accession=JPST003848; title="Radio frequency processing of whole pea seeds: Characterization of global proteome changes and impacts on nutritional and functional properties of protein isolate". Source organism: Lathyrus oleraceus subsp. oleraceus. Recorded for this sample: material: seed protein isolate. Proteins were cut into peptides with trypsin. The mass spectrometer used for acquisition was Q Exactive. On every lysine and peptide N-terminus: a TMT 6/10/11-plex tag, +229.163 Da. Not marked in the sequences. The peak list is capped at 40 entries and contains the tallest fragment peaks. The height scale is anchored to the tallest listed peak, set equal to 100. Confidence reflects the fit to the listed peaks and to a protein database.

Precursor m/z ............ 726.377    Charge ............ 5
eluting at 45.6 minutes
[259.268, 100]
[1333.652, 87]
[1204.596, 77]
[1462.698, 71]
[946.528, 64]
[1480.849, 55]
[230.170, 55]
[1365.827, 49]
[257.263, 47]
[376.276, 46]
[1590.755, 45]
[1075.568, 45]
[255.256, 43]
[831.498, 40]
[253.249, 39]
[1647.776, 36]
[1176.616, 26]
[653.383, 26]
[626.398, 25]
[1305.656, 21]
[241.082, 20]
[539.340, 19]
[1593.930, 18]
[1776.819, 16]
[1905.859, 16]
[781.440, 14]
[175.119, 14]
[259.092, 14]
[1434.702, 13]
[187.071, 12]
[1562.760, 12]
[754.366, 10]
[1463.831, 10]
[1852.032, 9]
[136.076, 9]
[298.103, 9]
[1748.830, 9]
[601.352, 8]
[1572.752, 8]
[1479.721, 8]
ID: KEDDEEEEQGEEEIN[+0.9840]KQVQNYK (prob. 70%); or KEDDEEEEQGEEEINKQVQNYK isolated at M+1 (prob. 15%); or none of these (prob. 15%)
Neutral mass: 3626.849 Da
Assignments for the leading candidate:
136.076: immonium Y
187.071: internal GE
230.170: intact tag
241.082: internal EE-H2O
259.092: internal EE
376.276: y1
539.340: y2
601.352: internal N[+0.9840]KQ
653.383: y3
781.440: y4
831.498: b3
946.528: b4
1075.568: b5
1305.656: a7
1333.652: b7
1365.827: y7
1434.702: a8
1462.698: b8
1463.831: y8-NH3
1479.721: b19-NH3++
1480.849: y8
1562.760: a9
1572.752: b9-H2O
1590.755: b9
1593.930: y9
1647.776: b10
1748.830: a11
1776.819: b11
1852.032: y11
1905.859: b12